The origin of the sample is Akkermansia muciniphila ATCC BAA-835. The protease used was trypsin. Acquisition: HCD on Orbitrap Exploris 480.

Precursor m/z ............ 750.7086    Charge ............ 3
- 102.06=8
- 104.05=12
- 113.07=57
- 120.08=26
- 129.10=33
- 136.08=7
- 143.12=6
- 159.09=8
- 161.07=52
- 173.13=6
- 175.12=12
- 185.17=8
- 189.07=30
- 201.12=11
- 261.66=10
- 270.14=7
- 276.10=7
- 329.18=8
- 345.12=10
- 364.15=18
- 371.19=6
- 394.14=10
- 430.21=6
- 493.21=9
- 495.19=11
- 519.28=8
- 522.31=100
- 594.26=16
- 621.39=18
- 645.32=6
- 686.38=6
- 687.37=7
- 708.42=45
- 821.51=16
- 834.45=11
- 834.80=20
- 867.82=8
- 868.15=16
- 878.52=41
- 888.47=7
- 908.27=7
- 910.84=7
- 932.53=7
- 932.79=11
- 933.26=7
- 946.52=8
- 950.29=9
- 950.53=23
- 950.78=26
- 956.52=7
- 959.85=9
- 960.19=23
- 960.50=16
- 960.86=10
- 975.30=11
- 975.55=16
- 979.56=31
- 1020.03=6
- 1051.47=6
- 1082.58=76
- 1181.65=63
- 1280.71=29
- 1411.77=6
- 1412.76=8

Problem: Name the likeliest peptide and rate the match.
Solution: GMSSLTDFMVVCTGLSVPHLR (high, 99%)

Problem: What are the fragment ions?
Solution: {"522.31": "y4", "1082.58": "y10", "1181.65": "y11", "161.07": "a2", "708.42": "y6", "878.52": "y8", "979.56": "y9", "189.07": "b2", "1280.71": "y12", "120.08": "immonium F", "621.39": "y5", "364.15": "int(TDF)", "821.51": "y7", "104.05": "immonium M", "175.12": "y1", "495.19": "int(TDFM)", "201.12": "int(SL)", "261.66": "y4²⁺", "345.12": "b4-H2O", "394.14": "int(DFM)", "493.21": "int(DFMV)", "1412.76": "y13 M+1", "276.10": "b3", "1411.77": "y13", "173.13": "int(SL-CO)", "1051.47": "b10-H2O"}

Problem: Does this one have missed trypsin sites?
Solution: Count: 0.

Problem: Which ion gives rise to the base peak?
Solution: m/z 522.31: y4, the last 4 residues (PHLR), charge 1+.

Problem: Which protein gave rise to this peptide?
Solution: Ribosomal silencing factor RsfS (rsfS, B2UMY0), residues 32 to 52.

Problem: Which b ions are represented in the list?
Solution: b2 and b3.